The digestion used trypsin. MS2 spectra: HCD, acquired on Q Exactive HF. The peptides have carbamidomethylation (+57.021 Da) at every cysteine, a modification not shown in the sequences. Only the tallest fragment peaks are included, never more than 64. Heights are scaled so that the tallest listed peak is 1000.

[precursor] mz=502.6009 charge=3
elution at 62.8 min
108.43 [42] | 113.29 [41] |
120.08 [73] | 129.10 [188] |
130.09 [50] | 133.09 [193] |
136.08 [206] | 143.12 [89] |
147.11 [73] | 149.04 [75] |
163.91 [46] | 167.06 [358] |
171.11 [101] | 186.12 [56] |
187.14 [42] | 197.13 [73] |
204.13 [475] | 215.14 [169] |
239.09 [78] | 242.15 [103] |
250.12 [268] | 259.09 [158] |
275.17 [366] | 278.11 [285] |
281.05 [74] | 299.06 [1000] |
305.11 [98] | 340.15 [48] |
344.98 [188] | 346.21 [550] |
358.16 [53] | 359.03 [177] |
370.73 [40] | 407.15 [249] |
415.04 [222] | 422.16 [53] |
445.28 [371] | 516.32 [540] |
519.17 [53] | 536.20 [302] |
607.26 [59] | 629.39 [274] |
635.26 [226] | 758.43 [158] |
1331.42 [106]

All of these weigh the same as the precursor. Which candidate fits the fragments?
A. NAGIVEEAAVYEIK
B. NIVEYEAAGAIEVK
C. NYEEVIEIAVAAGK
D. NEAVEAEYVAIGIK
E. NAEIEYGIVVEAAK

(C)

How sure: near certain, 99%
Peaks accounted for: 147.11 y1, 204.13 y2, 275.17 y3, 346.21 y4, 445.28 y5, 516.32 y6, 629.39 y7, 758.43 y8, 278.11 b2, 407.15 b3, 536.20 b4, 635.26 b5, 129.10 y1-H2O, 130.09 y1-NH3, 186.12 y2-H2O, 519.17 b4-NH3, 250.12 a2, 143.12 AV-CO internal, 171.11 AV internal, 242.15 AVA internal, 259.09 EE internal, 422.16 YEE internal, 136.08 immonium Y